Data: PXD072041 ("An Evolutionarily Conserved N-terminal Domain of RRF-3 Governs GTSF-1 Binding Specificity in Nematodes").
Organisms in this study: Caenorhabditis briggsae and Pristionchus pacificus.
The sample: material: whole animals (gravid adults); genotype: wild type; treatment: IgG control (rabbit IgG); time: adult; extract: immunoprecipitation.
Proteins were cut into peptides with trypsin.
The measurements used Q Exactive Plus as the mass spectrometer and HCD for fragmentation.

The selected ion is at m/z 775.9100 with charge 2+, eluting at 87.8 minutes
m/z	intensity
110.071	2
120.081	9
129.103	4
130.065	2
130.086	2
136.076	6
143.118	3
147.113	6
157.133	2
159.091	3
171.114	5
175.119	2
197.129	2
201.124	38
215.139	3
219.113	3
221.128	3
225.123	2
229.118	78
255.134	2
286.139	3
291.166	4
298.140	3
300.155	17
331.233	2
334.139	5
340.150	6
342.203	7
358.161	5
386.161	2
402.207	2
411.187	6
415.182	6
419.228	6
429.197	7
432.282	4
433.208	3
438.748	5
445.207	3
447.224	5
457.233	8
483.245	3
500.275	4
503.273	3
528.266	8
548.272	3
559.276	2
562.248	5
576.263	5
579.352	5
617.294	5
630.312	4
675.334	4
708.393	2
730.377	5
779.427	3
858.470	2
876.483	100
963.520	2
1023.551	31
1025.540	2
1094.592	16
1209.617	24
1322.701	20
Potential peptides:
1. VELDAFPAEFTALK	secure
Monoisotopic mass: 1549.8028 Da | Mass error: +1.7 ppm | Intensity explained: 82% | Backbone bonds with an ion: 11 of 13 | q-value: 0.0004 | Measured neutral mass: 1549.805 Da | Order not fixed by the main ion series: V1-E2, A12-L13
Interpreted peaks: 876.483 y8, 229.118 b2, 201.124 a2, 1023.551 y9, 1209.617 y11, 1322.701 y12, 300.155 int(LDA), 1094.592 y10, 120.081 imm(F), 457.233 b4, 528.266 b5, 429.197 int(ELDA), 342.203 b3, 340.150 int(ELD-H2O), 147.113 y1, 438.748 y8²⁺, 334.139 int(DAF), 358.161 int(ELD), 579.352 y5, 447.224 int(LDAF), 617.294 int(PAEFTA), 675.334 b6, 432.282 y4, 500.275 a5, 129.103 y1-H2O, 503.273 y9-H2O²⁺, 779.427 y7, 298.140 int(PAE), 445.207 int(FPAE), 219.113 int(AF), 708.393 y6, 331.233 y3, 858.470 y8-H2O, 130.086 y1-NH3